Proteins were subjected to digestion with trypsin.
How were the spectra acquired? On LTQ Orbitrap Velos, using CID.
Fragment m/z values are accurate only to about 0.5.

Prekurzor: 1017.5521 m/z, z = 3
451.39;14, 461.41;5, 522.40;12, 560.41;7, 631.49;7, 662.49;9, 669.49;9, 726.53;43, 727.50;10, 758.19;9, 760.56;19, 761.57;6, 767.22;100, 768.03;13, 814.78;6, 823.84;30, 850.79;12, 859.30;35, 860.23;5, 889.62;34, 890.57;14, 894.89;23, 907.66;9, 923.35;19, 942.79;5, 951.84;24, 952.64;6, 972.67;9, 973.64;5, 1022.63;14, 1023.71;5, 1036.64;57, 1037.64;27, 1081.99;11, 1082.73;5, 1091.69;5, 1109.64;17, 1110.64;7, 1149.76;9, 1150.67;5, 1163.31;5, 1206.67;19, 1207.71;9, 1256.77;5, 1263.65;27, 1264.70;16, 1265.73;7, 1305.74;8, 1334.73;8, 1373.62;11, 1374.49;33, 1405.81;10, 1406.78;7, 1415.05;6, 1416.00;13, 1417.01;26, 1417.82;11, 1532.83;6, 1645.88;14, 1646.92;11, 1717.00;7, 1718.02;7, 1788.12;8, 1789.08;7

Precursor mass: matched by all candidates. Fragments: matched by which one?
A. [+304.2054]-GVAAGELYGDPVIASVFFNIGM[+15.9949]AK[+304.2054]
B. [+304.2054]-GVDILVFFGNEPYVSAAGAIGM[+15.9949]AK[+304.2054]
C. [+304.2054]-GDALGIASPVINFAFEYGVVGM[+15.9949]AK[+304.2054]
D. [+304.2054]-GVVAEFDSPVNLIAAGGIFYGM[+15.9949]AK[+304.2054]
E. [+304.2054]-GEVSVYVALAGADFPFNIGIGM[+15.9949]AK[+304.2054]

Best fit: D
Matched ions (b and y): 9 for A, 6 for B, 5 for C, 24 for D and 7 for E.

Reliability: 99%
Ions assigned: y1 451.39; y2 522.40; y3 669.49; y4 726.53; y5 889.62; y6 1036.64; y7 1149.76; y9 1263.65; y10 1334.73; y11 1405.81; b2 461.41; b3 560.41; b4 631.49; b5 760.56; b6 907.66; b7 1022.63; b8 1109.64; b10 1305.74; b12 1532.83; b12²⁺ 767.22; b13 1645.88; b13²⁺ 823.84; b14 1717.00; b14²⁺ 859.30; b15 1788.12; b15²⁺ 894.89; b17²⁺ 951.84; b19²⁺ 1081.99; b20²⁺ 1163.31; b8-H2O 1091.69; b12-H2O²⁺ 758.19; b17-H2O²⁺ 942.79; y15²⁺ or b16²⁺ 923.35; y8 or b9 1206.67; y4 M+1 727.50; b5 M+1 761.57; y5 M+1 890.57; b7 M+1 1023.71; y6 M+1 1037.64; b8 M+1 1110.64; y7 M+1 1150.67; y9 M+1 1264.70; y11 M+1 1406.78; b13 M+1 1646.92; b14 M+1 1718.02; b15 M+1 1789.08